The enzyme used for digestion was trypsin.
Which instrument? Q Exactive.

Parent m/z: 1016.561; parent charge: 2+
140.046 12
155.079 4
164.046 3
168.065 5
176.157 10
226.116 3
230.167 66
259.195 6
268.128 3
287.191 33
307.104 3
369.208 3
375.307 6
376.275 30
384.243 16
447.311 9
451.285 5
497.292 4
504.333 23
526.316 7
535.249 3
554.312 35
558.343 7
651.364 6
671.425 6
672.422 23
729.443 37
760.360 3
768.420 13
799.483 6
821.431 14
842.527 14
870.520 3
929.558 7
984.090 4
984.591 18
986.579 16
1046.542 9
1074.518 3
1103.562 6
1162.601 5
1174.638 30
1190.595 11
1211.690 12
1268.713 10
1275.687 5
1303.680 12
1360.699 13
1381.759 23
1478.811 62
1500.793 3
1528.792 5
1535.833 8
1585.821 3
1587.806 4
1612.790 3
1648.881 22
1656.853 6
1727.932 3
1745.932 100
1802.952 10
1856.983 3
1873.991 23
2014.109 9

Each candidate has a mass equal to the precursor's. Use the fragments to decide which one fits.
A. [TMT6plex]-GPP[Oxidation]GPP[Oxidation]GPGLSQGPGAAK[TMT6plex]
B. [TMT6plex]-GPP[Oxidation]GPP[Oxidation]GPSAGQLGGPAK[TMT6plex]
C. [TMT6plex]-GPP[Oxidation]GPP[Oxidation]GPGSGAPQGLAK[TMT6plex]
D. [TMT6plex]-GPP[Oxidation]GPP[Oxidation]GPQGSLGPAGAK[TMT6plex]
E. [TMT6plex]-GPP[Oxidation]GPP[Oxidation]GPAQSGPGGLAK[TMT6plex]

[TMT6plex]-GPP[Oxidation]GPP[Oxidation]GPQGSLGPAGAK[TMT6plex], option D. Match counts for b and y ions: 22 for A, 18 for B, 20 for C, 30 for D and 18 for E.

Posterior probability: 0.90
Matched peaks: int. GP = 155.079, int. PQ = 226.116, tag ion = 230.167, a1 = 259.195, int. PP[Oxidation]G = 268.128, b1 = 287.191, y1 = 376.275, b2 = 384.243, y2 = 447.311, b3 = 497.292, y3 = 504.333, a4 = 526.316, int. PP[Oxidation]GPP[Oxidation]G = 535.249, b4 = 554.312, y4-NH3 = 558.343, b5 = 651.364, y5 = 672.422, y6 = 729.443, y15^2 = 768.420, b7 = 821.431, y7 = 842.527, y8 = 929.558, y9 = 986.579, b9 = 1046.542, b10 = 1103.562, a11 = 1162.601, b11 = 1190.595, y11 = 1211.690, y12 = 1268.713, a12 = 1275.687, b12 = 1303.680, b13 = 1360.699, y13 = 1381.759, y14 = 1478.811, a15 = 1500.793, b15 = 1528.792, y15 = 1535.833, b16 = 1585.821, y16 = 1648.881, b17 = 1656.853, y17-H2O = 1727.932, y17 = 1745.932